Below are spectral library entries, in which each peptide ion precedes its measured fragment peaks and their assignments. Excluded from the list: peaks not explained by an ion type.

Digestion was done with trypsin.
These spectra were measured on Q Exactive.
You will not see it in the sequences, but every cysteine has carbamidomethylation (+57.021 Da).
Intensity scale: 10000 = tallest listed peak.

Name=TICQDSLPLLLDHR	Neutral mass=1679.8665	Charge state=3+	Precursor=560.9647
1) 312.184 = 3313 = y2
2) 427.208 = 3291 = y3
3) 432.265 = 2754 = y7^2+
4) 532.306 = 5913 = y9^2+
5) 540.286 = 2194 = y4
6) 653.373 = 5073 = y5
7) 653.863 = 1957 = y11^2+
8) 725.374 = 3655 = y12-NH3^2+
9) 818.376 = 1592 = b7
10) 863.507 = 2451 = y7
11) 1063.622 = 3291 = y9
12) 1178.645 = 1656 = y10
13) 1466.736 = 10000 = y12
$$$$
Conf.: very strong